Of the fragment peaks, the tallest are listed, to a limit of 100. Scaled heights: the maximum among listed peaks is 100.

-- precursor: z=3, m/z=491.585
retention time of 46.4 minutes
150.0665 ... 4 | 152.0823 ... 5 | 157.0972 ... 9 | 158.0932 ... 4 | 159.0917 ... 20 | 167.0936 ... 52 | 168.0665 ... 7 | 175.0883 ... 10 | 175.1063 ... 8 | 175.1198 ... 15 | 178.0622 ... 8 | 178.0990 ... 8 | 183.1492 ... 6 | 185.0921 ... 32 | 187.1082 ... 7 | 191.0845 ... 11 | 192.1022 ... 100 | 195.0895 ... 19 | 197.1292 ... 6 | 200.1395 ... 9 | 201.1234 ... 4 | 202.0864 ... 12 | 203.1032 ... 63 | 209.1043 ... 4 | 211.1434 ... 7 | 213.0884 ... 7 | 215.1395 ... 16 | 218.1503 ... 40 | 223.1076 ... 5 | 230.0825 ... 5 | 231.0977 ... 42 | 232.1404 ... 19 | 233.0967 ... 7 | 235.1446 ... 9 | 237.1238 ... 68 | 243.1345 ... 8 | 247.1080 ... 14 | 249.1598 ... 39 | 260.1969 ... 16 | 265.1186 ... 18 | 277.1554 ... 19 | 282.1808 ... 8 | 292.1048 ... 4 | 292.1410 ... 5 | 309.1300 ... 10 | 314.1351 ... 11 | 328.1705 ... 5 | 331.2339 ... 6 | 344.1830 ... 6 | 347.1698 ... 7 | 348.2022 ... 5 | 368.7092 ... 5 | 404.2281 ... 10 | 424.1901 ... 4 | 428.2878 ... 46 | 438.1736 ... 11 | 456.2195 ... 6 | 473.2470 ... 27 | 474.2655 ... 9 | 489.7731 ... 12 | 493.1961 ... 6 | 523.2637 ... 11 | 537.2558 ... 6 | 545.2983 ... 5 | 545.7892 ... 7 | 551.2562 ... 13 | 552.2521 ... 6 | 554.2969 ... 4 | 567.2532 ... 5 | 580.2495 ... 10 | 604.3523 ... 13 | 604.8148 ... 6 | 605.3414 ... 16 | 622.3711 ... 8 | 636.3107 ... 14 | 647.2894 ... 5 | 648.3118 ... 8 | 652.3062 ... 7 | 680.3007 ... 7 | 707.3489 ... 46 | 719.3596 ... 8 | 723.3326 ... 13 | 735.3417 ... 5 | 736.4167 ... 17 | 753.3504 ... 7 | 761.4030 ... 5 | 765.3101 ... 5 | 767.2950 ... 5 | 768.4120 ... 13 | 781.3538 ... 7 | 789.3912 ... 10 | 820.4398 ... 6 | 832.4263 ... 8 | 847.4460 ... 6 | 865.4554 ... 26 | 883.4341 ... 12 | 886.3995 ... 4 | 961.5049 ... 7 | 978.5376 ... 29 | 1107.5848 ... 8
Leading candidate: YTTELENH[Carbamidomethyl]PLAK
Match confidence: high, 90%
Other contenders: -
Modified residues: carbamidomethylation on H8 | Theoretical neutral mass: 1471.7307 Da | Matched intensity: 28% | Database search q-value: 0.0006
Fragment assignments:
  200.1395 y_2-H2O
  201.1234 y_2-NH3
  218.1503 y_2
  237.1238 a_2
  247.1080 b_2-H2O
  265.1186 b_2
  282.1808 int. PLA
  331.2339 y_3
  344.1830 int. TEL
  368.7092 y_6++
  428.2878 y_4
  438.1736 int. ENH[Carbamidomethyl]
  489.7731 y_8++
  551.2562 int. LENH[Carbamidomethyl]
  554.2969 y_9++
  604.8148 y_10++
  605.3414 y_5-NH3
  622.3711 y_5
  736.4167 y_6
  847.4460 y_7-H2O
  865.4554 y_7
  961.5049 y_8-NH3
  978.5376 y_8
  1107.5848 y_9

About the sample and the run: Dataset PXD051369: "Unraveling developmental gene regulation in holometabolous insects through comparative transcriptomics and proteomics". Taxon: Bombyx mori. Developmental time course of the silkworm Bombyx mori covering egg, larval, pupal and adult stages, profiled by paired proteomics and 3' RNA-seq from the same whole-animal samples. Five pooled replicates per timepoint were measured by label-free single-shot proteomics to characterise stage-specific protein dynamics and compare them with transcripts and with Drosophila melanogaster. Conditions of this sample: material: whole animal; time: egg, freshly laid (white); stage: egg. Cleaved with trypsin. Instrument: Orbitrap Exploris 480 (fragmentation by HCD).